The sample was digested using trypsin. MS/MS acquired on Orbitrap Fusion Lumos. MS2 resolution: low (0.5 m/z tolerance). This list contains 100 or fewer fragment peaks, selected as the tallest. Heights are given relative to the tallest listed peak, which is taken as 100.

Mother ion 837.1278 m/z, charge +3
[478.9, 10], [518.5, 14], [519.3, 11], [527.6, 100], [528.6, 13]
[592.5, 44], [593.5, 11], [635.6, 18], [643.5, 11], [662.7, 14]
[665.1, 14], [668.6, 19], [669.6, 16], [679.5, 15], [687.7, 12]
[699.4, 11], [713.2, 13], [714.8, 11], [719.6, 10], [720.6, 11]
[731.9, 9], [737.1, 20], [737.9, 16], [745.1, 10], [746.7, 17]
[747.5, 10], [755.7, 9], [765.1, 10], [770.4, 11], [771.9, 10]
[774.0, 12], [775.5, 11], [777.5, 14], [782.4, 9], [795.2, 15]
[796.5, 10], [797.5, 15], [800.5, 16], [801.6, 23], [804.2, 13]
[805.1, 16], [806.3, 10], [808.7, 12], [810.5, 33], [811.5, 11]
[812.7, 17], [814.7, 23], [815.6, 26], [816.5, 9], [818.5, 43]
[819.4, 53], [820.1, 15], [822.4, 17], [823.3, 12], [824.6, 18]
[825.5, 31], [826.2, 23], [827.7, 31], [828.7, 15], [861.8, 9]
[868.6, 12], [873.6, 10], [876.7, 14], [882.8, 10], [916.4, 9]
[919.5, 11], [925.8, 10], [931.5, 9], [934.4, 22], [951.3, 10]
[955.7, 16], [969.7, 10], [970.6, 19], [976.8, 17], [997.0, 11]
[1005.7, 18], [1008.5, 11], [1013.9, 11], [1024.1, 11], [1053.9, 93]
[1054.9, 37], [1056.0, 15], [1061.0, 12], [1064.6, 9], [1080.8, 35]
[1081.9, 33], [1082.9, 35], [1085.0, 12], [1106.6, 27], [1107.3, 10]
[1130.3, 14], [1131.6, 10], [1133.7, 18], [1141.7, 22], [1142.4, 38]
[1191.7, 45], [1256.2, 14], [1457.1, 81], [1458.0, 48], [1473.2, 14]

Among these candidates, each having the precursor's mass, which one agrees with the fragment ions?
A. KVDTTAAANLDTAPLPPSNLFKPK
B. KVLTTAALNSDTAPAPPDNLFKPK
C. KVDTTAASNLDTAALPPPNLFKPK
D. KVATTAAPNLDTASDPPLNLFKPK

The answer is D. Matched b and y ion counts: 8 for A, 12 for B, 11 for C and 22 for D.

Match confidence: 0.99
Identified fragments: 746.7 y6; 1053.9 y9; 527.6 y9^2; 714.8 y13^2; 934.4 y17^2; 969.7 y18^2; 1106.6 y21^2; 643.5 b7; 1082.9 b11; 592.5 b12^2; 1457.1 b15; 826.2 b17^2; 882.8 b18^2; 1054.9 y9 iso1; 1458.0 b15 iso1